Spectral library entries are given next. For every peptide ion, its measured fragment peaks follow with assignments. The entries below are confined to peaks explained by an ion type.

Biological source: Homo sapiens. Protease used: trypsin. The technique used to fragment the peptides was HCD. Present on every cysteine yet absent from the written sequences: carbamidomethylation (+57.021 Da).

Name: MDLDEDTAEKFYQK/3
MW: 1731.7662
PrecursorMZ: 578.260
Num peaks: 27
101.07 16 immonium Q
104.05 100 immonium M
120.08 19 immonium F
129.10 55 y(1)-H2O
130.09 29 y(1)-NH3
136.08 36 immonium Y
147.11 45 y(1)
219.08 30 a(2)
247.07 51 b(2)
257.16 12 y(2)-H2O
258.14 16 y(2)-NH3
275.17 11 y(2)
344.14 11 int. DLD
360.10 12 int. DED
438.24 16 y(3)
507.76 10 y(8)++
585.30 21 y(4)
629.80 16 y(10)++
687.31 22 y(11)++
687.81 24 y(11)++ 13C
713.39 20 y(5)
743.86 21 y(12)++
801.37 29 y(13)++
842.44 21 y(6)
913.48 20 y(7)
1014.52 14 y(8)
1129.55 16 y(9)
Est. probability: 99%

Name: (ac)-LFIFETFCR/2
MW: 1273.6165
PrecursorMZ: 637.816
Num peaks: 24
120.08 33 immonium F
128.11 75 a(1)
158.09 3 y(1)-NH3
175.12 31 y(1)
233.16 15 int. FI-CO
249.12 5 int. TF
261.16 13 int. FI
275.17 100 a(2)
277.12 6 int. FE
285.16 9 b(2)-H2O
303.17 52 b(2)
318.12 18 y(2)-NH3
360.15 7 int. FET-H2O
378.16 5 int. FET
416.25 4 b(3)
465.19 8 y(3)-NH3
566.24 3 y(4)-NH3
583.26 32 y(4)
694.29 5 y(5)-H2O
712.31 30 y(5)
842.34 4 y(6)-NH3
859.37 100 y(6)
972.46 67 y(7)
1119.52 15 y(8)
Est. probability: 99%

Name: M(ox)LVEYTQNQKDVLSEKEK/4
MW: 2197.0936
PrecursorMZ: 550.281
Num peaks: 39
129.10 20 y(1)-H2O
136.08 20 immonium Y
147.11 7 y(1)
201.12 30 int. LS
229.12 25 int. VE
233.13 93 a(2)
247.11 7 int. YT-H2O
258.14 8 y(2)-H2O
261.13 36 b(2)
265.12 11 int. YT
276.15 9 y(2)
296.20 12 b(3)-CH4SO
310.67 10 y(5)++
360.19 38 b(3)
367.21 14 y(6)++
404.25 15 y(3)
489.24 8 b(4)
516.27 11 y(13)+++
533.29 16 y(4)
534.28 32 p-CH4SO++++
534.53 49 p-CH4SO++++ 13C
534.78 34 p-CH4SO++++ 13C2
588.30 11 b(5)-CH4SO
602.31 11 y(5)-H2O
620.32 100 y(5)
659.35 26 y(11)++
683.82 15 b(11)++
714.38 9 y(12)-H2O++
714.87 23 y(12)-NH3++
723.38 14 y(12)++
733.41 33 y(6)
773.91 25 y(13)++
832.47 8 y(7)
846.43 7 y(14)-H2O++
846.93 13 y(14)-H2O++ 13C
855.44 47 y(14)++
911.45 12 y(15)-NH3++
919.96 25 y(15)++
947.50 10 y(8)
Est. probability: 99%